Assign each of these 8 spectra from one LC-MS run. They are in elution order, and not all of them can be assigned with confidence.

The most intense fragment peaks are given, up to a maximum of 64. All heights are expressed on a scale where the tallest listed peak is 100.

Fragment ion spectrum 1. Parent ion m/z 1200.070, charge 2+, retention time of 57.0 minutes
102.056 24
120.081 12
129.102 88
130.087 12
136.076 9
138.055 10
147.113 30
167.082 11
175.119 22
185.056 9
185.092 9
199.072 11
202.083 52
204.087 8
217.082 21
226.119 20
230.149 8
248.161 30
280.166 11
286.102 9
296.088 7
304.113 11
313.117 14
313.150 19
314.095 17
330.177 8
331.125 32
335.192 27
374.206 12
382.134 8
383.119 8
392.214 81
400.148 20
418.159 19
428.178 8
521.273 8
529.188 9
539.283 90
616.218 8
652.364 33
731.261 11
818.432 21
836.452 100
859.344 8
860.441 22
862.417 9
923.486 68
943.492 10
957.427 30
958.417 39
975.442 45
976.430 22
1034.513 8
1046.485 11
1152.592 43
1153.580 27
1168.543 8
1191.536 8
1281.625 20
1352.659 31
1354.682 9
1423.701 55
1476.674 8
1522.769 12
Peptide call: NSESESNKVAAETQSPSLFGSTK picked at isotope +1, 0.90
What each peak is: immonium E at 102.056, immonium F at 120.081, y1-H2O at 129.102, y1-NH3 at 130.087, y1 at 147.113, int SP-H2O at 167.082, b2-NH3 at 185.056, int SP at 185.092, int SE-H2O at 199.072, b2 at 202.083, int SE at 217.082, y2-H2O at 230.149, y2 at 248.161, int SES-H2O at 286.102, int SES at 304.113, b3-H2O at 313.117, int QSP at 313.150, b3-NH3 at 314.095, int SNK at 330.177, b3 at 331.125, y3 at 335.192, y4-H2O at 374.206, y4 at 392.214, b4-H2O at 400.148, b4 at 418.159, y5-H2O at 521.273, b5-H2O at 529.188, y5 at 539.283, b6-H2O at 616.218, y6 at 652.364, y8 at 836.452, b8-NH3 at 859.344, y9 at 923.486, b9-H2O at 957.427, b9-NH3 at 958.417, b9 at 975.442, y20++ at 1034.513, b10 at 1046.485, y11 at 1152.592, y12 at 1281.625, y13 at 1352.659, y14 at 1423.701, y15 at 1522.769

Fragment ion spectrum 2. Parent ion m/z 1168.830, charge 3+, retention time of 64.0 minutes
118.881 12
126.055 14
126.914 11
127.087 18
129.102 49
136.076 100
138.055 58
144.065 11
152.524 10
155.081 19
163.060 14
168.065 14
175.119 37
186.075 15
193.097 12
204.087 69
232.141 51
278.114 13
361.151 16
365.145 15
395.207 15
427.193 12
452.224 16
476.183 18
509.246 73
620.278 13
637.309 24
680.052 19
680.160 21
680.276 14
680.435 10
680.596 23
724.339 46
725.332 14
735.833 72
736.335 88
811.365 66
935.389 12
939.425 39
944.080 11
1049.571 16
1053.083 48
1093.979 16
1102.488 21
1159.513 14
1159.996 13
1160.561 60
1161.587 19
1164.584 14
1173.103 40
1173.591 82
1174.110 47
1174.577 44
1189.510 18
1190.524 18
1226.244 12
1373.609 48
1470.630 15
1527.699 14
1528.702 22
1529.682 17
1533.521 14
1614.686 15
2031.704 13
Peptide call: QGGYSQSNYNSPGSGQNYSGPPSSYQSSQGGYGR picked at isotope +1, 0.60; else QGGYSQSNYNSPGSGQN[+0.9840]YSGPPSSYQSSQGGYGR, 0.10
What each peak is for the leading candidate: immonium Y at 136.076, y1 at 175.119, y2 at 232.141, int GGY at 278.114, int SNY at 365.145, y3 at 395.207, int PGSGQ at 427.193, y4 at 452.224, b5-NH3 at 476.183, y5 at 509.246, y6-NH3 at 620.278, y6 at 637.309, y7 at 724.339, y14++ at 735.833, y14++ M+1 at 736.335, y8 at 811.365, y9 at 939.425, y10 at 1102.488, y23++ at 1159.513, y11 at 1189.510, y13 at 1373.609, y15 at 1527.699, y15 M+1 at 1528.702, y16 at 1614.686

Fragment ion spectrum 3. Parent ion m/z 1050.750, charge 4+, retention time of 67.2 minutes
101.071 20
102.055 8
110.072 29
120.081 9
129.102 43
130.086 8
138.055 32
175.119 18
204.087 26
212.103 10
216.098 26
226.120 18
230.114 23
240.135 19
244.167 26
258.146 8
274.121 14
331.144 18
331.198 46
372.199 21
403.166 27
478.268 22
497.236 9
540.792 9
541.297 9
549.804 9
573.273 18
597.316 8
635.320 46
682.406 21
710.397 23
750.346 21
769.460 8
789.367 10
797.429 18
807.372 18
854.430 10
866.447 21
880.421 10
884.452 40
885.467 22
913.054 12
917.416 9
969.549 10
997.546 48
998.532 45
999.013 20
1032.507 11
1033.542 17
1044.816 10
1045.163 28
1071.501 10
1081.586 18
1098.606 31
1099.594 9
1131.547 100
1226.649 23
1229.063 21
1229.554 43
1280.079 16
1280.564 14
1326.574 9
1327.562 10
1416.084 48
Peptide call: NTRPQISSLTQSQAETPSGDMHQHEGHIPNAVDSC[+57.0215]LQK picked at isotope +1, 0.85
What each peak is: immonium Q at 101.071, immonium E at 102.055, immonium H at 110.072, y1-H2O at 129.102, y1-NH3 at 130.086, b2 at 216.098, y2-NH3 at 258.146, b3 at 372.199, int PNAVD at 497.236, b10-H2O++ at 540.792, b10-H2O++ M+1 at 541.297, b10++ at 549.804, b5 at 597.316, y5 at 635.320, a6 at 682.406, b6 at 710.397, y6 at 750.346, b7 at 797.429, b8-H2O at 866.447, b8 at 884.452, a9 at 969.549, b9 at 997.546, b10 at 1098.606, y10 at 1131.547, b11 at 1226.649, y22++ at 1229.063, y22++ M+1 at 1229.554

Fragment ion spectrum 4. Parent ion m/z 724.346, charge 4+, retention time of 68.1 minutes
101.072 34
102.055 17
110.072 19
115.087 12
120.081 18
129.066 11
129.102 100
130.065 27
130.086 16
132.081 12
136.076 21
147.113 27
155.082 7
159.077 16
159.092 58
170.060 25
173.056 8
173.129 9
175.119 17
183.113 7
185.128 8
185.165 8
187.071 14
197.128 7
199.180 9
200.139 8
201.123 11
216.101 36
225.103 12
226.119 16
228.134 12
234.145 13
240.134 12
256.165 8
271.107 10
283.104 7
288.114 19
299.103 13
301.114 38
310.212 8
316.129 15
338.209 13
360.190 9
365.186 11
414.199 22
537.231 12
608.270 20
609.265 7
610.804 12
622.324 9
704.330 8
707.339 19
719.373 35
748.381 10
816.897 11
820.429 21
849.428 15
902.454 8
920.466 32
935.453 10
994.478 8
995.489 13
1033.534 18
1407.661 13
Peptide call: WETGEVQAQSAAKTPSC[+57.0215]KDIVAGDMSK, 0.90
What each peak is: immonium Q at 101.072, immonium E at 102.055, y1-H2O at 129.102, y1-NH3 at 130.086, y1 at 147.113, immonium W at 159.092, int VAG at 228.134, y2 at 234.145, b2 at 316.129, y3 at 365.186, int GEVQ at 414.199, y5 at 537.231, y6 at 608.270, y13++ at 704.330, y7 at 707.339, y8 at 820.429, y9 at 935.453, y13 at 1407.661

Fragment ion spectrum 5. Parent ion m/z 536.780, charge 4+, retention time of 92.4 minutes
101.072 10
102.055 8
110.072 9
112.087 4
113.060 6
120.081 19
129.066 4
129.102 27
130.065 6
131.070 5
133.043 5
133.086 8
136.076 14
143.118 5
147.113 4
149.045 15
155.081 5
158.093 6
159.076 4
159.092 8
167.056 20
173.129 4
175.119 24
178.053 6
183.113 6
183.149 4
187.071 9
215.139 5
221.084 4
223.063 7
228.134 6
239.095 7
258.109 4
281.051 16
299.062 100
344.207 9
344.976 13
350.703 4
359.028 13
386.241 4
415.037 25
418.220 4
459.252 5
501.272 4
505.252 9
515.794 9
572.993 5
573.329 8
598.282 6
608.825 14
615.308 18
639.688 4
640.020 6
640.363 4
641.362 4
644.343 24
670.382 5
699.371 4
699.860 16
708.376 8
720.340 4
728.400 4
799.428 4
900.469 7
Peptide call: TGKVDNIQAGELTEGIWRR picked at isotope +1, 0.65; else TGKVDNIQ[+0.9840]AGELTEGIWRR, 0.15; else TGKVDN[+0.9840]IQAGELTEGIWRR, 0.10
What each peak is for the leading candidate: immonium Q at 101.072, immonium E at 102.055, immonium R-NH3 at 112.087, y1-NH3 at 158.093, b2 at 159.076, immonium W at 159.092, y1 at 175.119, int AGE at 258.109, y5++ at 344.207, b4 at 386.241, y7++ at 459.252, b5 at 501.272, y8++ at 515.794, b6-NH3 at 598.282, y10++ at 608.825, b6 at 615.308, y11++ at 644.343, y5-NH3 at 670.382, y12-H2O++ at 699.371, y12-NH3++ at 699.860, y12++ at 708.376, b7 at 728.400, y6-NH3 at 799.428, y7-NH3 at 900.469

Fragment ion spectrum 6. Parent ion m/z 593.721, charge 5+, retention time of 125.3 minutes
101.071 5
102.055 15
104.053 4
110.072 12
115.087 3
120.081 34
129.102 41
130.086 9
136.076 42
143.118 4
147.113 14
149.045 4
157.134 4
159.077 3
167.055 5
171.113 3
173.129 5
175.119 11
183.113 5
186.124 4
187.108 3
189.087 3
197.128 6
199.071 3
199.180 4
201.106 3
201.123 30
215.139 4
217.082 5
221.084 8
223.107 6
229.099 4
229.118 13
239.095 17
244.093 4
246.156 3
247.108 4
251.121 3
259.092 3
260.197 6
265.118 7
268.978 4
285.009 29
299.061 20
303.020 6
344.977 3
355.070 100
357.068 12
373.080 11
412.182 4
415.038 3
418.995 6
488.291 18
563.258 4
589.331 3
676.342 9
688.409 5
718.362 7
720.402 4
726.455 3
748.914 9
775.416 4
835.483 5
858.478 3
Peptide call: VEYSEEELKTHISKGTLGKFTVPMLK, 0.90
What each peak is: immonium E at 102.055, immonium M at 104.053, immonium H at 110.072, immonium F at 120.081, y1-H2O at 129.102, y1-NH3 at 130.086, immonium Y at 136.076, y1 at 147.113, a2 at 201.123, b2 at 229.118, y2 at 260.197, y4 at 488.291, y6 at 688.409, y7 at 835.483, y23+++ at 858.478

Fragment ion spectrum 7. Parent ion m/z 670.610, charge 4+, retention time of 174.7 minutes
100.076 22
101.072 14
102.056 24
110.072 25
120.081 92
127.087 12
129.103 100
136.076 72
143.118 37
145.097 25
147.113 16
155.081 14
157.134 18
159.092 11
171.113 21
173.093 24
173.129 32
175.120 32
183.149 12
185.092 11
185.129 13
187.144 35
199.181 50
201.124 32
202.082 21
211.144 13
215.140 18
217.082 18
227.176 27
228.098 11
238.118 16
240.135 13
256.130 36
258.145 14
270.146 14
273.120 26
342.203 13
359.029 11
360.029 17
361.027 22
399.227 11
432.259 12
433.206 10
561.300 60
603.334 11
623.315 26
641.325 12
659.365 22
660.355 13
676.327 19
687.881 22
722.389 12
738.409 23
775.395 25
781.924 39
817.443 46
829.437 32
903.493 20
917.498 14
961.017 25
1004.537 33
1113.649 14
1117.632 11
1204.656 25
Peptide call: ATTLSNAVSSLASTGLSLTKVDEREK picked at isotope +1, 0.85
What each peak is: immonium E at 102.056, y1-H2O at 129.103, a2 at 145.097, y1 at 147.113, b2-H2O at 155.081, b2 at 173.093, b3-H2O at 256.130, y2-H2O at 258.145, int SNA at 273.120, y3 at 432.259, y4 at 561.300, b7-H2O at 641.325, y5 at 676.327, y12++ at 687.881, y13++ at 738.409, y6 at 775.395, y14++ at 781.924, y15++ at 817.443, y7 at 903.493, y17++ at 917.498, y18++ at 961.017, y8 at 1004.537, y9 at 1117.632, y10 at 1204.656

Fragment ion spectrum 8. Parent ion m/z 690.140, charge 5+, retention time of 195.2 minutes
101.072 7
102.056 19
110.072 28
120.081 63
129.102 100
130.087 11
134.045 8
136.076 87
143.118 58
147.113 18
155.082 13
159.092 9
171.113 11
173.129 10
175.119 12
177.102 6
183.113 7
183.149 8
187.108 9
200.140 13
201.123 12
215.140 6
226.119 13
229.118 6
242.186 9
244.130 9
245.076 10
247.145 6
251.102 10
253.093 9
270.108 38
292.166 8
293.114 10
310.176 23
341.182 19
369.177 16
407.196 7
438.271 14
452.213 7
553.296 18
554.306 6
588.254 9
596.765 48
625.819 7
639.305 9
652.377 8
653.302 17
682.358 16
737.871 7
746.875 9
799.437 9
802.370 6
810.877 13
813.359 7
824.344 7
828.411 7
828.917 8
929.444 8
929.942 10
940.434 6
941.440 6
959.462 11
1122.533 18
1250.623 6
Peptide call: GLPGDVTNQEVHDLLSDYELKYC[+57.0215]FVDKYK picked at isotope +1, 0.90
What each peak is: immonium Q at 101.072, immonium E at 102.056, immonium H at 110.072, immonium F at 120.081, y1-H2O at 129.102, y1-NH3 at 130.087, immonium Y at 136.076, a2 at 143.118, y1 at 147.113, int PG at 155.082, b2 at 171.113, int VT-CO at 173.129, int VT-H2O at 183.113, int VT at 201.123, int EV at 229.118, int LK at 242.186, int DK at 244.130, int FV at 247.145, int HD at 253.093, int PGD at 270.108, y2-H2O at 292.166, int YE at 293.114, y2 at 310.176, int PGDV at 369.177, int DKY at 407.196, y3 at 438.271, y4 at 553.296, y9++ at 625.819, y10++ at 682.358, y11-H2O++ at 737.871, y11++ at 746.875, y6 at 799.437, y12++ at 828.411, y12++ M+1 at 828.917, y14++ at 929.444, y14++ M+1 at 929.942, y7 at 959.462, y8 at 1122.533, y9 at 1250.623

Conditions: The sample was sourced from Homo sapiens. Conditions of this sample: material: peripheral blood mononuclear cells; treatment: inflammatory stimulation plus dexamethasone; extract: nuclear proteins; method: Q Exactive LC-MS/MS. Protein cleavage by trypsin. Fragmentation by HCD.